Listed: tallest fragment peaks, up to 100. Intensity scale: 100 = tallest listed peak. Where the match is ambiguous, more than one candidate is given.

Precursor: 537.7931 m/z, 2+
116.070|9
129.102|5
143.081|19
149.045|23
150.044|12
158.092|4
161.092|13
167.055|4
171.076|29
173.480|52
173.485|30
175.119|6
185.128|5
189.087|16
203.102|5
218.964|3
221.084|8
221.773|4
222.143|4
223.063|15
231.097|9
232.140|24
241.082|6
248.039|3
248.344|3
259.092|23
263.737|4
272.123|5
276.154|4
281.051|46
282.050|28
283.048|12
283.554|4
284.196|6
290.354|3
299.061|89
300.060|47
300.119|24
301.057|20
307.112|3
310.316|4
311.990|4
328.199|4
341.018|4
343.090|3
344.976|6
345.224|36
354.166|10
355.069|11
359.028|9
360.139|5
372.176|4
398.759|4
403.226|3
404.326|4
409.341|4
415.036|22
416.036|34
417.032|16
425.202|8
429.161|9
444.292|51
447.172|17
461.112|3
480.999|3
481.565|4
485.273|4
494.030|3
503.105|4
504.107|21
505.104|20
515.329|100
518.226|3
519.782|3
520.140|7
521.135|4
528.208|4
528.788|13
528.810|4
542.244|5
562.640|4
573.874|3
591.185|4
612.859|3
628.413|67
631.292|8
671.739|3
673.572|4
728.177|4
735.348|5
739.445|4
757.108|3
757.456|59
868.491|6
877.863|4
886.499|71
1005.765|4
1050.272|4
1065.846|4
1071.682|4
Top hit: STEELAVIGR
Probability: 0.99
Next best: nothing close
Theoretical neutral mass: 1073.5717 Da; Precursor mass error: -0.0 ppm; Share of listed intensity explained: 47%; Cleavages seen: 8 of 9
Ion assignments:
* 515.329 = y5+
* 886.499 = y8+
* 628.413 = y6+
* 757.456 = y7+
* 444.292 = y4+
* 345.224 = y3+
* 171.076 = b2-H2O+
* 232.140 = y2+
* 300.119 = b3-H2O+
* 259.092 = int(EE)
* 447.172 = b4+
* 189.087 = b2+
* 528.788 = precursor-H2O++
* 161.092 = a2+
* 354.166 = int(EEL-H2O)
* 429.161 = b4-H2O+
* 231.097 = int(TE)
* 631.292 = b6+
* 284.196 = int(LAV)
* 175.119 = y1+
* 241.082 = int(EE-H2O)
* 868.491 = y8-H2O+
* 542.244 = b5-H2O+
* 203.102 = int(TE-CO)
* 360.139 = int(TEE)
* 185.128 = int(LA)
* 372.176 = int(EEL)
* 158.092 = y1-NH3+
* 739.445 = y7-H2O+
* 328.199 = y3-NH3+
* 485.273 = y9-H2O++

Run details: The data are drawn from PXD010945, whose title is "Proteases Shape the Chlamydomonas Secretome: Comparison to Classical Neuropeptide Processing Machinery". Source organism: Chlamydomonas reinhardtii. Experimental condition: material: soluble secretome of mating gametes; extract: SDS-PAGE gel slice, tryptic digest. Enzyme used for proteolysis: trypsin. Spectra were recorded on Orbitrap Fusion using HCD fragmentation.